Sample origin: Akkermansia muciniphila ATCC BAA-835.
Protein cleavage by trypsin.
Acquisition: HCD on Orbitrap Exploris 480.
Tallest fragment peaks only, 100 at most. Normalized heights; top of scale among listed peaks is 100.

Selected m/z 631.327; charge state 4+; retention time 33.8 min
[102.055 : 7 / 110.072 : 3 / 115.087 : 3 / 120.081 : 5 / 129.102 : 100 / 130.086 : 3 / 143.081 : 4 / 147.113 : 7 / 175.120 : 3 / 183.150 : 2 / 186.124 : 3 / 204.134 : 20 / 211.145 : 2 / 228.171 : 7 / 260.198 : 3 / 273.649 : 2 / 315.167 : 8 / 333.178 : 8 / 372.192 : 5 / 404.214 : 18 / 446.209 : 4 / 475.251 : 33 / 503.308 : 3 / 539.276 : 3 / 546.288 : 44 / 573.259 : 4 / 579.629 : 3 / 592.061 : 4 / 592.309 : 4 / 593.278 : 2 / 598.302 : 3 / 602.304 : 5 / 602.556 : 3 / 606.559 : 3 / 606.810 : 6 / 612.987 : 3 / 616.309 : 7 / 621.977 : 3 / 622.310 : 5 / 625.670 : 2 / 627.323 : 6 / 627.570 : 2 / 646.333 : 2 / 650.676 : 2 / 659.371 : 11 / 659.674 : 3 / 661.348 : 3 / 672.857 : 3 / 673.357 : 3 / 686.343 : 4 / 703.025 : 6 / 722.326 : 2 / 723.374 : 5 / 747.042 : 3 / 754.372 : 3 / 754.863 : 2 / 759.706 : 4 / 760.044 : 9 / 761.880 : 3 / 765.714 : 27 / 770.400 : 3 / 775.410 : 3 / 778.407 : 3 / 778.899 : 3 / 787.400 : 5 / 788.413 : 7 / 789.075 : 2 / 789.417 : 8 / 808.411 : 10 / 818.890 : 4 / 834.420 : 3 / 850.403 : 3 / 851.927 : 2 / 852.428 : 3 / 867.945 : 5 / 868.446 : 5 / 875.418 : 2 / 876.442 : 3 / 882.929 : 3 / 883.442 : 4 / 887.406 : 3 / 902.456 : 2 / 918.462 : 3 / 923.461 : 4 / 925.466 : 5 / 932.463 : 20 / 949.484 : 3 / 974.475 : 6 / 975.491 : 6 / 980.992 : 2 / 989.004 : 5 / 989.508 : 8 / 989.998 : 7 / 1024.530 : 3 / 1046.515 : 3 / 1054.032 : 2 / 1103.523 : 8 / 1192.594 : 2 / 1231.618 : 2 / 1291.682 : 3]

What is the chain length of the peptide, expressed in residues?
Peptide length = 23 residues.

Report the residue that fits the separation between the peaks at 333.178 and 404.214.
Subtraction gives 71.036, which matches the residue mass of alanine (A) (71.037).

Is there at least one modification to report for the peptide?
Nope.

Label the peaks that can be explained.
147.11	y1 +K
204.13	y2 +G
333.18	y3 +E
404.21	y4 +A
475.25	y5 +A
546.29	y6 +A
273.65	y6 2+
659.37	y7 +L
788.41	y8 +E
974.48	y10 +GE
1103.52	y11 +E
1231.62	y12 +K
616.31	y12 2+
672.86	y13 2+ +L
723.37	y14 2+ +T
787.40	y15 2+ +Q
851.93	y16 2+ +E
925.47	y17 2+ +F
990.00	y18 2+ +E
1054.03	y19 2+ +K
703.03	y19 3+
765.71	y21 3+ +GM
808.41	y22 3+ +K
606.56	y22 4+
228.17	b2 +VK
949.48	b8
539.28	b9 2+ +Q
1291.68	b11 +TL
646.33	b11 2+
867.95	b15 2+
932.46	b16 2+ +E
621.98	b16 3+
989.00	b17 2+ +L
659.67	b17 3+
1024.53	b18 2+ +A
129.10	y1-H2O
130.09	y1-NH3
186.12	y2-H2O
315.17	y3-H2O
770.40	y8-H2O
778.41	y15-H2O 2+
778.90	y15-NH3 2+
980.99	y18-H2O 2+
211.15	b2-NH3
923.46	b16-H2O 2+
115.09	int. AA-CO
143.08	int. AA
446.21	int. GMKE
102.06	imm E
120.08	imm F
606.81	y22 4+ 13C
622.31	b16 3+ 13C
673.36	y13 2+ 13C
852.43	y16 2+ 13C
868.45	b15 2+ 13C
989.51	b17 2+ 13C

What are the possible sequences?
1. VKGMKEFEQTLKEGEELAAAEGK (confidence 0.99)